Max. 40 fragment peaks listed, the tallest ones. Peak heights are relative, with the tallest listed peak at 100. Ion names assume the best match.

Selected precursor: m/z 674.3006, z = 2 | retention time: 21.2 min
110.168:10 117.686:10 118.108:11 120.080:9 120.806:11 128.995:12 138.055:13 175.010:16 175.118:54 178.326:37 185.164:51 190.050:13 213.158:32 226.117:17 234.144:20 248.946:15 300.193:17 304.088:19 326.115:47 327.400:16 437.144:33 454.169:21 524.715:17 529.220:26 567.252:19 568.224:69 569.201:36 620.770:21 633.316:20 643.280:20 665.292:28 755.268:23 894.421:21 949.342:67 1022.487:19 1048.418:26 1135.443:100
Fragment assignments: 175.118 [y_1], 326.115 [y_2], 454.169 [y_3], 569.201 [y_4], 755.268 [y_6], 949.342 [y_8], 1048.418 [y_9], 524.715 [y_9^2+], 1135.443 [y_10], 568.224 [y_10^2+], 213.158 [b_2], 300.193 [b_3], 894.421 [b_9], 1022.487 [b_10], 437.144 [y_3-NH3], 185.164 [a_2], 665.292 [parent-H2O^2+]
Leading candidate: IVSVGHGEDQC(+47.98)R
Confidence in the match: 0.90
Mods: trioxidation on C11
Calculated monoisotopic mass: 1346.5885 Da
Bond coverage: 8 of 11
Neutral mass: 1346.587 Da

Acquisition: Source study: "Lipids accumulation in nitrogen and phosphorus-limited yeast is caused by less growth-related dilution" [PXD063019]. The study covers Yarrowia lipolytica and Rhodotorula toruloides. Conditions of this sample: strain: IFO0880; material: cells; method: label-free data-dependent acquisition, Orbitrap Fusion Lumos. Enzymatic digestion was performed using trypsin. Fragmentation technique: HCD.